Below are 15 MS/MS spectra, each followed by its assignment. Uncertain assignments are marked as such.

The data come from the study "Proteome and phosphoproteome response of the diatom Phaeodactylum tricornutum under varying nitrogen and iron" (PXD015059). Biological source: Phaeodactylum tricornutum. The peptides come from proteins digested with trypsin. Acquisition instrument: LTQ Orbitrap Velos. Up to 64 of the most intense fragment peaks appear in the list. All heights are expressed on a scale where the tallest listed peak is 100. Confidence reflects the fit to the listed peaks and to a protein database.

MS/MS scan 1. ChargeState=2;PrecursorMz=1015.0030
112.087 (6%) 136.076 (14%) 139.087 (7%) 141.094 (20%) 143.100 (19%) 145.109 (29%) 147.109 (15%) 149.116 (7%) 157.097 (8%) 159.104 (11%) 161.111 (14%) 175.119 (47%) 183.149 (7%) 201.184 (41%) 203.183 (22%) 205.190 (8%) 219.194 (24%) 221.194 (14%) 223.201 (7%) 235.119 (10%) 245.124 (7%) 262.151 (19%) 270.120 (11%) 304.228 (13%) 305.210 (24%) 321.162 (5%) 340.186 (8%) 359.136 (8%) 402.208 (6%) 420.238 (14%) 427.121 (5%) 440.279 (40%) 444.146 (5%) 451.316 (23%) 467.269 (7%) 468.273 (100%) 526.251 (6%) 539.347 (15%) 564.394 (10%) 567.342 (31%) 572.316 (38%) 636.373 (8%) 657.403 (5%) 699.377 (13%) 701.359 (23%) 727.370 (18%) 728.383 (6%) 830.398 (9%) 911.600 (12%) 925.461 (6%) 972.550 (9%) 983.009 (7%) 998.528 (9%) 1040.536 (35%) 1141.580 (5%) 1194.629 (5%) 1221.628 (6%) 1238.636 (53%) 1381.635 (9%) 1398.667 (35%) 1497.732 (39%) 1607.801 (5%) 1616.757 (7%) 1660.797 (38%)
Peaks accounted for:
- 112.09: imm(R-NH3)
- 136.08: imm(Y)
- 175.12: y1
- 245.12: y2-NH3
- 262.15: y2
- 305.21: whole tag
- 340.19: int(PIE)
- 359.14: int(C(+57.02)PT)
- 402.21: y4-CH4SO
- 440.28: a1
- 468.27: b1
- 526.25: int(PIEEG)
- 539.35: a2
- 567.34: b2
- 572.32: y6-CH4SO
- 699.38: a3
- 701.36: y7-CH4SO
- 727.37: b3
- 830.40: y8-CH4SO
- 925.46: b5
- 1040.54: y10-CH4SO
- 1141.58: y11-CH4SO
- 1238.64: y12-CH4SO
- 1398.67: y13-CH4SO
- 1497.73: y14-CH4SO
Match: (+304.21)-YVC(+57.02)PTPIEEGIGM(+15.99)SR [0.90]
Protein: Long-chain acyl-CoA synthetase 3 (U5TRJ3)
Position in protein: 566-580
Organism: Phaeodactylum tricornutum

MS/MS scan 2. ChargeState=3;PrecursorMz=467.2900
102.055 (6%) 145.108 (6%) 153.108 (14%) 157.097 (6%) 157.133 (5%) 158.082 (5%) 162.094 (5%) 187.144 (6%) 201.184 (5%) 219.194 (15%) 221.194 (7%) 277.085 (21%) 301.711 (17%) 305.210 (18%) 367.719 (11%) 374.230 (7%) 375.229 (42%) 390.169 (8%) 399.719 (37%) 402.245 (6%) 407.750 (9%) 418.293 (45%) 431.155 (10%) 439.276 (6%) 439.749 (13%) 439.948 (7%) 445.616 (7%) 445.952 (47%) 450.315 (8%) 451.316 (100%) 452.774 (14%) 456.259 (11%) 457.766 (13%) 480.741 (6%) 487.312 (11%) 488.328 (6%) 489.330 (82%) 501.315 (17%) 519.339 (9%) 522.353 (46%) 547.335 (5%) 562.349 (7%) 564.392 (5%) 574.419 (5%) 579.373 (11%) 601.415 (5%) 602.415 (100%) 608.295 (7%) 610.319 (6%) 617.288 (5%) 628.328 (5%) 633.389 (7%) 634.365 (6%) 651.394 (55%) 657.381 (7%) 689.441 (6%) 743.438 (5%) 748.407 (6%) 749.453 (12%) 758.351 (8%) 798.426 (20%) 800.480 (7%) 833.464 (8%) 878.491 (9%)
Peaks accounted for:
- 102.06: imm(E)
- 277.09: int(M(+15.99)E)
- 305.21: whole tag
- 367.72: y4-CH4SO^2+
- 390.17: int(IM(+15.99)E)
- 399.72: y4^2+
- 418.29: b1
- 445.95: precursor-CH4SO^3+
- 451.32: y1
- 456.26: y5^2+
- 489.33: b2
- 522.35: y2
- 574.42: a3
- 602.42: b3
- 633.39: y3-H2O
- 634.37: y3-NH3
- 651.39: y3
- 749.45: b4
- 798.43: y4
- 878.49: b5
Match: (+304.21)-LAIM(+15.99)EAK(+304.21) [0.90]
Protein: Enoyl-CoA hydratase/isomerase domain-containing protein (PTTT1_LOCUS49086, A0A8J9TY42)
Position in protein: 218-224
Organism: Phaeodactylum tricornutum

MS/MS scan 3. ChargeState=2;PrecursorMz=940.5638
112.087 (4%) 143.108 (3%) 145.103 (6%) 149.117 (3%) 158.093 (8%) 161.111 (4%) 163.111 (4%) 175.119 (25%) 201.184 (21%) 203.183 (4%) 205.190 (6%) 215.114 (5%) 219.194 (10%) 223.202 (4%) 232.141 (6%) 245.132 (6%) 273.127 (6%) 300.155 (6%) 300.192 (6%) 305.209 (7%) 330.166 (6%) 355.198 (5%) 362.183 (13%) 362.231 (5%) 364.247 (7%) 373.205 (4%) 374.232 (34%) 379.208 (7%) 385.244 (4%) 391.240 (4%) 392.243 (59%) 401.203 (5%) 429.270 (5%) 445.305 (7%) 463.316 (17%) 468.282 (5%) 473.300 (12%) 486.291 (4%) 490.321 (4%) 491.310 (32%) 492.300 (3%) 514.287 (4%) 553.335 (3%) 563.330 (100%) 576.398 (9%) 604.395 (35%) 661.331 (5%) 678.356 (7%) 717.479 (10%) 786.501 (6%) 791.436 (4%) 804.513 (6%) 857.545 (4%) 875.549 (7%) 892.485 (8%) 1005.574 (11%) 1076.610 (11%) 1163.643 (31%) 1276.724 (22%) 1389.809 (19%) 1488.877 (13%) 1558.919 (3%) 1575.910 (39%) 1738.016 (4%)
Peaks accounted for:
- 112.09: imm(R-NH3)
- 158.09: y1-NH3
- 175.12: y1
- 215.11: y2-NH3
- 232.14: y2
- 300.16: int(LDA)
- 330.17: int(TLD)
- 362.18: y3-NH3
- 364.25: a1
- 373.21: int(SALT)
- 379.21: y3
- 385.24: int(LISA)
- 392.24: b1
- 401.20: int(TLDA)
- 463.32: a2
- 473.30: b2-H2O
- 491.31: b2
- 563.33: y5
- 576.40: a3
- 604.40: b3
- 661.33: y6-NH3
- 678.36: y6
- 717.48: b4
- 786.50: b5-H2O
- 791.44: y7
- 804.51: b5
- 857.55: b6-H2O
- 875.55: b6
- 892.49: y8
- 1005.57: y9
- 1076.61: y10
- 1163.64: y11
- 1276.72: y12
- 1389.81: y13
- 1488.88: y14
Match: (+304.21)-SVLISALTLDALFGR [0.99]
Protein: ABC transporter domain-containing protein (PHATRDRAFT_44756, B7FVI8)
Position in protein: 89-103
Organism: Phaeodactylum tricornutum

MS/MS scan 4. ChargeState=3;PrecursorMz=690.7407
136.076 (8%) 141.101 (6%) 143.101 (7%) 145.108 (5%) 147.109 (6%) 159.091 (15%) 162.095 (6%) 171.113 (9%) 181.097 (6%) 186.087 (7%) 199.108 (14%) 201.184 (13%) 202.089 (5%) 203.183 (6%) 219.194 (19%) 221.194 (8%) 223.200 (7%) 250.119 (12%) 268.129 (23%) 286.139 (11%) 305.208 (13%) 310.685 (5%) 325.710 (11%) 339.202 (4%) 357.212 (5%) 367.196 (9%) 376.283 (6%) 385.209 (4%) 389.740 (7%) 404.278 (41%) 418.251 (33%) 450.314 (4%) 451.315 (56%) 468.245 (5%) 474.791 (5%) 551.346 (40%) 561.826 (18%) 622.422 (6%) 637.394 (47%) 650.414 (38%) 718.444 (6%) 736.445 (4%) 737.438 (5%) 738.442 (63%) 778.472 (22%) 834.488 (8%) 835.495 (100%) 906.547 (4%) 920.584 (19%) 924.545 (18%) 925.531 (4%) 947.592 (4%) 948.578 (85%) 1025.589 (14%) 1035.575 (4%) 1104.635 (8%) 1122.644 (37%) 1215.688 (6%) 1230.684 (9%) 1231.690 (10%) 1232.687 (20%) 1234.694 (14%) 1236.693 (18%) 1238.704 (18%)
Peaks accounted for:
- 159.09: imm(W)
- 171.11: int(GL)
- 181.10: int(PT-H2O)
- 186.09: int(QG)
- 199.11: int(PT)
- 268.13: int(PTS-H2O)
- 286.14: int(PTS)
- 310.69: y2-NH3^2+
- 376.28: a1
- 385.21: int(PTSV)
- 404.28: b1
- 451.32: y1
- 551.35: b2
- 561.83: y7^2+
- 622.42: a3
- 637.39: y2
- 650.41: b3
- 738.44: y3
- 778.47: b4
- 835.50: b5
- 920.58: a6
- 924.55: y5
- 948.58: b6
- 1025.59: y6
- 1104.64: y7-H2O
- 1122.64: y7
- 1215.69: b9-H2O
Match: (+304.21)-VFVQGLPTSVTWK(+304.21) [0.99]
Protein: RRM domain-containing protein (PTTT1_LOCUS54879, A0A8J9TH01)
Position in protein: 4-16
Organism: Phaeodactylum tricornutum

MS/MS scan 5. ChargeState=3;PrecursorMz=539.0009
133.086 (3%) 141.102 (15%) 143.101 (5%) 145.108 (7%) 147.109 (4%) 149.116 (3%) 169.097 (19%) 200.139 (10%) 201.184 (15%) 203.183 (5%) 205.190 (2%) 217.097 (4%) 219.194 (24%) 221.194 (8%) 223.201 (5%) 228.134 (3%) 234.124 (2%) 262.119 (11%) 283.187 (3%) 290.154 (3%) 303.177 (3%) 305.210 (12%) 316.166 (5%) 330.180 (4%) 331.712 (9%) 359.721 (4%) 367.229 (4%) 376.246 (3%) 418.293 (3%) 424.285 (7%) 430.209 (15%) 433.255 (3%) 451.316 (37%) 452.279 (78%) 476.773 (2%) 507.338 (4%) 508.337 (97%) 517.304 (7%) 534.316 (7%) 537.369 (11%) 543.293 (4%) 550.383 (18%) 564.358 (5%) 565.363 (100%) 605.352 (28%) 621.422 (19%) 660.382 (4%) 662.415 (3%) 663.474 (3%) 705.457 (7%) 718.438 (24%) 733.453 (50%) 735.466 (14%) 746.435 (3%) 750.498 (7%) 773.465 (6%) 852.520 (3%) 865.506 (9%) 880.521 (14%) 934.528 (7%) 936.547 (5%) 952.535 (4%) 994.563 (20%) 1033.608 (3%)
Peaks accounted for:
- 141.10: int(PA-CO)
- 169.10: int(PA)
- 200.14: int(NL-CO)
- 228.13: int(NL)
- 234.12: int(FN-CO)
- 262.12: int(FN)
- 305.21: whole tag
- 316.17: int(PAF)
- 359.72: y4-NH3^2+
- 424.29: a1
- 430.21: int(PAFN)
- 433.26: y5-NH3^2+
- 451.32: y1
- 452.28: b1
- 508.34: y2
- 517.30: y7-NH3^2+
- 537.37: a2
- 543.29: int(PAFNL)
- 565.36: b2
- 621.42: y3
- 662.42: b3
- 705.46: a4
- 718.44: y4-NH3
- 733.45: b4
- 735.47: y4
- 852.52: a5
- 865.51: y5-NH3
- 880.52: b5
- 936.55: y6-NH3
- 994.56: b6
Match: (+304.21)-FIPAFNLGK(+304.21) [0.99]
Protein: ABC transporter domain-containing protein (PTTT1_LOCUS16744, A0A8J9X2W3)
Position in protein: 286-294
Organism: Phaeodactylum tricornutum

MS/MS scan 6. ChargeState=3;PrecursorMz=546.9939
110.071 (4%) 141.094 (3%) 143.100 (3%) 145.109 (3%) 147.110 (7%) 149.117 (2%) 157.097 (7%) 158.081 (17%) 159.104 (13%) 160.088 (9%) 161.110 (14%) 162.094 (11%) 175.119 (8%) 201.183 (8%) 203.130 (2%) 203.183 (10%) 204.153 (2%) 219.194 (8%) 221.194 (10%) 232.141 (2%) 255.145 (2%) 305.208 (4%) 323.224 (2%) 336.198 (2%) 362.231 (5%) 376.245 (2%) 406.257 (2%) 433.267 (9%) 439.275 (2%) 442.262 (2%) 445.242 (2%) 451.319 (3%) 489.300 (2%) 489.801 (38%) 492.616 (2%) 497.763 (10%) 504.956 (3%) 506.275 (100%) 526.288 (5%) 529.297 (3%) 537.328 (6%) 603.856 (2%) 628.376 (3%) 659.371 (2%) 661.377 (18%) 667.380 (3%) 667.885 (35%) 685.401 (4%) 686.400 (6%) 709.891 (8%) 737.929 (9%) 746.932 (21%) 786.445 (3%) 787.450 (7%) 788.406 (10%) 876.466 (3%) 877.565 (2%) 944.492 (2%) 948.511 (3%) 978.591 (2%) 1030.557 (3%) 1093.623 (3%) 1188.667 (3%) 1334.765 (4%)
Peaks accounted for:
- 175.12: y1
- 232.14: y2
- 305.21: whole tag
- 362.23: b1
- 433.27: b2
- 439.28: y6^2+
- 489.80: y7^2+
- 603.86: y9^2+
- 661.38: b4
- 876.47: b7
- 978.59: y7
- 1093.62: y8
Match: (+304.21)-GALDTGGVK(+304.21)GR [0.99]
Protein: Small ribosomal subunit protein uS12c (rps12, A0T0K4)
Position in protein: 100-110
Organism: Phaeodactylum tricornutum

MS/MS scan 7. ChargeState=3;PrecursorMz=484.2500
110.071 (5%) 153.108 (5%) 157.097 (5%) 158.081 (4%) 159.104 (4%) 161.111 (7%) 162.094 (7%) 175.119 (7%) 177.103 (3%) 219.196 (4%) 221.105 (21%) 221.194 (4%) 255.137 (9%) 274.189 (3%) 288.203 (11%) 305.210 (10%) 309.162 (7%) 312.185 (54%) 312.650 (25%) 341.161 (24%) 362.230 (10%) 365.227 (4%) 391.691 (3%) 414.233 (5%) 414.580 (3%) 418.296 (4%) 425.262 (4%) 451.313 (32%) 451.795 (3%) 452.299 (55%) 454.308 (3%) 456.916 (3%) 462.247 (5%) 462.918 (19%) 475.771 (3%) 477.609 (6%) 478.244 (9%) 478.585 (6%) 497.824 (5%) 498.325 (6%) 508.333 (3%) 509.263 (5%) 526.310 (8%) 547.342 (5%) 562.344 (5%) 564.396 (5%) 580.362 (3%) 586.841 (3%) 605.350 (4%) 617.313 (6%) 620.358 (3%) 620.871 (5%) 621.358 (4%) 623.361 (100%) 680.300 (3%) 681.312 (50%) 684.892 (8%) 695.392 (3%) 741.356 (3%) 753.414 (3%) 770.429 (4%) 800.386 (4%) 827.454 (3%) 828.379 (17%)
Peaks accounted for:
- 110.07: imm(H)
- 175.12: y1
- 288.20: y2
- 305.21: whole tag
- 312.19: y5^2+
- 362.23: b1
- 414.23: y7^2+
- 425.26: y3
- 462.92: precursor-CH4SO^3+
- 478.24: precursor-H2O^3+
- 509.26: b2
- 526.31: y4
- 605.35: y5-H2O
- 623.36: y5
- 681.31: b4
- 753.41: y6-NH3
- 770.43: y6
- 800.39: a5
- 827.45: y7
- 828.38: b5
Match: (+304.21)-GM(+15.99)DGFPTHLR [0.99]
Protein: ABC transporter domain-containing protein (PTTT1_LOCUS45884, A0A8J9SFW7)
Position in protein: 44-53
Organism: Phaeodactylum tricornutum

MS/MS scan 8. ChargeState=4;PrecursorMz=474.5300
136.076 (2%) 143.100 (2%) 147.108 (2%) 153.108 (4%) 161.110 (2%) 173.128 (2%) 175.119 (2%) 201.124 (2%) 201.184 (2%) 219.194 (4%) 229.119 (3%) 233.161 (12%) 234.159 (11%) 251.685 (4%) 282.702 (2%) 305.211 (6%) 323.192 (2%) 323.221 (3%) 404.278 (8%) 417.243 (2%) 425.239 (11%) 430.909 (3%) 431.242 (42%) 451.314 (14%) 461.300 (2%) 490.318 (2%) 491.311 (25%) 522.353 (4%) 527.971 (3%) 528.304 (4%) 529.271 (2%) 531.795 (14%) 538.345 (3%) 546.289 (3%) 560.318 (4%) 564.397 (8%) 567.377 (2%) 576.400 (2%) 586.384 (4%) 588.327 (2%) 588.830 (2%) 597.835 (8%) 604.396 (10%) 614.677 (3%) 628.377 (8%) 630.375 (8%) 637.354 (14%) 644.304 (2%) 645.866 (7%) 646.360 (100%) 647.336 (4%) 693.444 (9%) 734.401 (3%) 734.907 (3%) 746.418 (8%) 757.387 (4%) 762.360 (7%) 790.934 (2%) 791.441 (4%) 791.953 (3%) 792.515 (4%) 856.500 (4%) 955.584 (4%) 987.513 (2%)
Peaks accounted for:
- 173.13: int(SI-CO)
- 175.12: y1
- 201.12: int(SI)
- 305.21: whole tag
- 404.28: b1
- 417.24: y3
- 431.24: y8^3+
- 491.31: b2
- 546.29: y4
- 567.38: b5^2+
- 576.40: a3
- 586.38: b3-H2O
- 588.83: y7-H2O^2+
- 597.84: y7^2+
- 604.40: b3
- 637.35: y8-H2O^2+
- 646.36: y8^2+
- 647.34: y5
- 746.42: y10^2+
- 762.36: y6
Match: (+304.21)-VSIPK(+304.21)DTELER [0.99]

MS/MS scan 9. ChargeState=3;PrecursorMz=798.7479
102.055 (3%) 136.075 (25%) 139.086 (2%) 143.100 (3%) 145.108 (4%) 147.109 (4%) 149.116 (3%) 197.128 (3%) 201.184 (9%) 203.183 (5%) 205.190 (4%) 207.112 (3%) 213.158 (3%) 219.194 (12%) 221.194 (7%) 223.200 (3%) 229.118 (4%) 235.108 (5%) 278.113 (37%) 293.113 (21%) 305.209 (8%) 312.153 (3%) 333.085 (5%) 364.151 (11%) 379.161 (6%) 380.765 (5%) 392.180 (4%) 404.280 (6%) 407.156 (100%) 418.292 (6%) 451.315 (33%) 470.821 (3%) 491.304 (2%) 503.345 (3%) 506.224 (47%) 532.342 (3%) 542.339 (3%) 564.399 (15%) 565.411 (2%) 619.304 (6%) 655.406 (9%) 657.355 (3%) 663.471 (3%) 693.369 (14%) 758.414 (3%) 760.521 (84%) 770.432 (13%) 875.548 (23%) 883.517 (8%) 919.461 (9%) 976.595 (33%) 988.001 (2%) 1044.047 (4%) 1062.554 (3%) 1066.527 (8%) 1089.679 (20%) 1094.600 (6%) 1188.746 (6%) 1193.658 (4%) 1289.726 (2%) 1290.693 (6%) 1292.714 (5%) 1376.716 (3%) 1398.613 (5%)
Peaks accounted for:
- 102.06: imm(E)
- 305.21: whole tag
- 451.32: y1
- 491.30: b2
- 655.41: y3
- 693.37: b4
- 770.43: y4
- 883.52: y5
- 919.46: b6
- 1066.53: b7
- 1398.61: b10
Match: (+304.21)-SVSDPEFC(+57.02)DGLIDGFK(+304.21) [0.90]
Protein: Mitochondrial phosphate carrier protein (PTTT1_LOCUS47326, A0A8J9SF90)
Position in protein: 92-107
Organism: Phaeodactylum tricornutum

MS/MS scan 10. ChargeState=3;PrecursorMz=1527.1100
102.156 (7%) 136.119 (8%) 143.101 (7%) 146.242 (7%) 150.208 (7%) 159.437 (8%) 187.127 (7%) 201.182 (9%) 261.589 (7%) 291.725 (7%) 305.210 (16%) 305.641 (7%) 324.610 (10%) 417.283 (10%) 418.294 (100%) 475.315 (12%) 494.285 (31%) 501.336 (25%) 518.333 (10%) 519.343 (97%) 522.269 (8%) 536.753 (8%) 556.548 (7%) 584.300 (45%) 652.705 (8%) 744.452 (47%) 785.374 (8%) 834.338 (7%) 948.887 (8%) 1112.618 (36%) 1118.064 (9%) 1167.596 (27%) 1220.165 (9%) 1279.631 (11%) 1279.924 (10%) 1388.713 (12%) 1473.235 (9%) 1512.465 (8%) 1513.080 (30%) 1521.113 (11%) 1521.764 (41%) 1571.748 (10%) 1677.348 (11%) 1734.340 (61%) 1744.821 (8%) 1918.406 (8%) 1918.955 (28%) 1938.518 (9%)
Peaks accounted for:
- 305.21: whole tag
- 418.29: b1
- 494.29: y3
- 501.34: b2-H2O
- 519.34: b2
- 584.30: y9^2+
- 744.45: b4
- 785.37: y12^2+
- 1112.62: b8
- 1167.60: y9
- 1521.11: precursor-H2O^3+
- 1571.75: y29^2+
- 1734.34: y32^2+
- 1918.41: y36^2+
Match: (+304.21)-ITPQPGVDPVEAAAAVAGESSTATWTVVWTDLLTAC(+57.02)DRYR [0.60]; something unlisted [0.40]

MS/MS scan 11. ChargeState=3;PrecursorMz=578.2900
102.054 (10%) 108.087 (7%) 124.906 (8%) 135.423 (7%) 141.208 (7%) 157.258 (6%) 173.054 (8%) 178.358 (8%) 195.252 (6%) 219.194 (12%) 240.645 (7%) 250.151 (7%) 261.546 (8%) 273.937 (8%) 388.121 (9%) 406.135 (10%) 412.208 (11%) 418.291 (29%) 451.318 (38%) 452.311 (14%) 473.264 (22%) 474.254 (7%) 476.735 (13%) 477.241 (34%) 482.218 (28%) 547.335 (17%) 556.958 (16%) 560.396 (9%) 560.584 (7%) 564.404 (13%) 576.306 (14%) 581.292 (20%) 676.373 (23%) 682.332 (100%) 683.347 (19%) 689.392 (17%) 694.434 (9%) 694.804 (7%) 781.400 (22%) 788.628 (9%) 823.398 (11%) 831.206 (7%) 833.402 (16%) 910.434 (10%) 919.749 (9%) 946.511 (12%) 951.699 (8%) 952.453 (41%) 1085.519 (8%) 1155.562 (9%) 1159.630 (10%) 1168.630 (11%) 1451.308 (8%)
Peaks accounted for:
- 102.05: imm(E)
- 418.29: b1
- 482.22: y3
- 547.34: b2
- 581.29: y4
- 676.37: b3
- 682.33: y5
- 781.40: y6
- 823.40: b4
- 910.43: y7
- 952.45: b5
Match: (+304.21)-IEEM(+15.99)EVTVFC(+57.02)R [0.99]
Protein: Uncharacterized protein (PTTT1_LOCUS41998, A0A8J9SC95)
Position in protein: 93-103
Organism: Phaeodactylum tricornutum

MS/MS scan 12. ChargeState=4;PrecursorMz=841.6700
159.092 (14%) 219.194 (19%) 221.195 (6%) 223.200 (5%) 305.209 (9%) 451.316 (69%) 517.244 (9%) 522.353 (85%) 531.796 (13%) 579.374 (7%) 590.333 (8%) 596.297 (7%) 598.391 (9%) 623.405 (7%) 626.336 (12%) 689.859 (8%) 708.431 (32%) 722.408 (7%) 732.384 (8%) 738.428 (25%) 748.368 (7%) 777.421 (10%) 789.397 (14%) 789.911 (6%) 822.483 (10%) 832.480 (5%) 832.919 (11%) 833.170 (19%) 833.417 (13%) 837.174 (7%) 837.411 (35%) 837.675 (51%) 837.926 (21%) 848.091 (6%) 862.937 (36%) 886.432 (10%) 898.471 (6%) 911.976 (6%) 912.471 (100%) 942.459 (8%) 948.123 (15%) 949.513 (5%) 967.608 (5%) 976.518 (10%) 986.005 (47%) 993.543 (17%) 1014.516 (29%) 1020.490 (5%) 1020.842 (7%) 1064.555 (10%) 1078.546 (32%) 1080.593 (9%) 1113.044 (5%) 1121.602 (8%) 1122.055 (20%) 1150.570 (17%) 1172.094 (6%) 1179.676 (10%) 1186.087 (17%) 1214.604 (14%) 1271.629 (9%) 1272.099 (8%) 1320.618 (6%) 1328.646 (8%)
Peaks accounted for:
- 159.09: imm(W)
- 451.32: y1
- 522.35: y2
- 596.30: y9-NH3^2+
- 626.34: b9^2+
- 708.43: y3
- 732.38: b11^2+
- 789.40: b12^2+
- 822.48: y4
- 837.17: precursor-H2O^4+
- 837.41: precursor-NH3^4+
- 862.94: b13^2+
- 912.47: b14^2+
- 942.46: y15-NH3^2+
- 976.52: y6-NH3
- 986.01: b15^2+
- 993.54: y6
- 1014.52: b16^2+
- 1078.55: b17^2+
- 1113.04: b18-H2O^2+
- 1121.60: y8
- 1122.06: b18^2+
- 1150.57: b19^2+
- 1186.09: b20^2+
- 1214.60: b21^2+
- 1271.63: b22^2+
- 1328.65: b23^2+
Match: (+304.21)-GGPFGDLFRPDNFVFGQSGAGNNWAK(+304.21) [0.90]

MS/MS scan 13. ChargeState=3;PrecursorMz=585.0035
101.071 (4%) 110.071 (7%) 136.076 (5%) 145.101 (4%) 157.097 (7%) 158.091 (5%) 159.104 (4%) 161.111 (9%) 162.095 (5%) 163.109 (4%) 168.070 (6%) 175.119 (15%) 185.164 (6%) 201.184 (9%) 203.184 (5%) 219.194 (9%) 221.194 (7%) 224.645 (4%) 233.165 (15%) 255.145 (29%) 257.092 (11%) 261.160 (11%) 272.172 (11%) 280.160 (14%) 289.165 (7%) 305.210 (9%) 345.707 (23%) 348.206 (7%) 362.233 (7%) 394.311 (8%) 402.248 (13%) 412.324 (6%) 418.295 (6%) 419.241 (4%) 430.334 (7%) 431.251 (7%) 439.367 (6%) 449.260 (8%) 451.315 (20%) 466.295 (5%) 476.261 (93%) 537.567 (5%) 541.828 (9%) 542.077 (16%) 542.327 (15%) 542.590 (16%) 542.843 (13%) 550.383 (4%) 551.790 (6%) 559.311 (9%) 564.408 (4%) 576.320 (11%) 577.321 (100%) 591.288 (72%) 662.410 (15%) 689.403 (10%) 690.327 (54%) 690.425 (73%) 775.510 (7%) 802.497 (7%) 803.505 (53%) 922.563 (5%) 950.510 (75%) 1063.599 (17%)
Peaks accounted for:
- 101.07: imm(Q)
- 158.09: y1-NH3
- 175.12: y1
- 233.17: int(LF-CO)
- 255.15: y2-NH3
- 261.16: int(LF)
- 272.17: y2
- 305.21: whole tag
- 362.23: b1
- 419.24: y3
- 431.25: b2-H2O
- 449.26: b2
- 476.26: y4
- 559.31: b3-H2O
- 577.32: b3
- 591.29: y5
- 950.51: y8
- 1063.60: y9
Match: (+304.21)-GSQLLFLVDGFPR [0.99]
Protein: Uncharacterized protein (PTTT1_LOCUS32917, A0A8J9SZZ4)
Position in protein: 77-89
Organism: Phaeodactylum tricornutum

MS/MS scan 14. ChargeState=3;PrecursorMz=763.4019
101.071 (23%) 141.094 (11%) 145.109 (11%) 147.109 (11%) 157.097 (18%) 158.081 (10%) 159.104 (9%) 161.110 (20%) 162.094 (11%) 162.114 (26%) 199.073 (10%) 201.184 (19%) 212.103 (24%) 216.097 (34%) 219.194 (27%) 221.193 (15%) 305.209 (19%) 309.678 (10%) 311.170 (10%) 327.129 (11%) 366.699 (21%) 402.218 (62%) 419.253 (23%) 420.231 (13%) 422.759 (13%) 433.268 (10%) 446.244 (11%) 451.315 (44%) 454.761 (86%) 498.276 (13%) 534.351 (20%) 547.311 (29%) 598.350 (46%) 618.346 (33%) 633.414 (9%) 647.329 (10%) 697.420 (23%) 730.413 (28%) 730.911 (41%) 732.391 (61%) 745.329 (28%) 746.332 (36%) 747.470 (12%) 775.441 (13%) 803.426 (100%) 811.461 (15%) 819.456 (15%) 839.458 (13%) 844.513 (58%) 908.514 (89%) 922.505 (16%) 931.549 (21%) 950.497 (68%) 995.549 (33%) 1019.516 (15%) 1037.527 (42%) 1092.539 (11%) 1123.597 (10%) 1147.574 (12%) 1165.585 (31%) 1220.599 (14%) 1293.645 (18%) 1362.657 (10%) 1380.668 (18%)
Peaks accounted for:
- 101.07: imm(Q)
- 212.10: int(PN)
- 216.10: int(SQ)
- 305.21: whole tag
- 311.17: int(PNV)
- 419.25: b1
- 422.76: y5-CH4SO^2+
- 446.24: y5-NH3^2+
- 451.32: y1
- 454.76: y5^2+
- 498.28: y6^2+
- 534.35: y2-CH4SO
- 547.31: b2
- 598.35: y2
- 618.35: b3
- 697.42: y3
- 732.39: b4
- 803.43: b5
- 811.46: y4
- 844.51: y5-CH4SO
- 908.51: y5
- 922.51: a6
- 931.55: y6-CH4SO
- 950.50: b6
- 995.55: y6
- 1019.52: b7-H2O
- 1037.53: b7
- 1123.60: y7
- 1147.57: b8-H2O
- 1165.59: b8
- 1293.65: b9
- 1362.66: b10-H2O
- 1380.67: b10
Match: (+304.21)-NQANAFSQQSPNVM(+15.99)K(+304.21) [0.99]
Protein: CUE domain-containing protein (PTTT1_LOCUS3880, A0A8J9RYQ3)
Position in protein: 185-199
Organism: Phaeodactylum tricornutum

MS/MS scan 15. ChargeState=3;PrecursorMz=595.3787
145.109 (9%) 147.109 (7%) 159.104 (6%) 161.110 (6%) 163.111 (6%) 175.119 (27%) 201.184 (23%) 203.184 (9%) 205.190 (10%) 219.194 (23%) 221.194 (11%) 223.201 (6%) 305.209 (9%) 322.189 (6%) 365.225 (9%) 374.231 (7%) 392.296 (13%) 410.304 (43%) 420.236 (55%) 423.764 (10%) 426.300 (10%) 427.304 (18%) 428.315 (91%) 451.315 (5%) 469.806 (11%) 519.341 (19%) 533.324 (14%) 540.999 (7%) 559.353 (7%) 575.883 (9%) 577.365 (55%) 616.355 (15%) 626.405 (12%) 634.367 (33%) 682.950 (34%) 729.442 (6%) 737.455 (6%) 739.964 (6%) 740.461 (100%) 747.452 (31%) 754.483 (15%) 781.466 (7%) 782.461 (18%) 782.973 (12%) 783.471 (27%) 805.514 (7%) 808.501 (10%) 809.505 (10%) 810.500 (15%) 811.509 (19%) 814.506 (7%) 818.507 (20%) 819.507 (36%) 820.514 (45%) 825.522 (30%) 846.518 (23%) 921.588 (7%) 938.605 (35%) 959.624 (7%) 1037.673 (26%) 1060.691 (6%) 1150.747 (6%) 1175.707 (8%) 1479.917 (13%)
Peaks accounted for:
- 175.12: y1
- 305.21: whole tag
- 420.24: b1
- 469.81: y5^2+
- 519.34: y6^2+
- 533.32: b2
- 575.88: y7^2+
- 616.36: b3-H2O
- 626.41: y8^2+
- 634.37: b3
- 682.95: y9^2+
- 729.44: b4-H2O
- 737.46: y3-NH3
- 747.45: b4
- 754.48: y3
- 805.51: b9^2+
- 808.50: y4-NH3
- 809.51: y4-NH3 M+1
- 825.52: y4
- 846.52: b5
- 921.59: y5-NH3
- 938.61: y5
- 1037.67: y6
- 1150.75: y7
Match: (+304.21)-DLTIVLAFK(+304.21)R [0.99]
Protein: Uncharacterized protein (PHATRDRAFT_31620, B7FNV7)
Position in protein: 84-93
Organism: Phaeodactylum tricornutum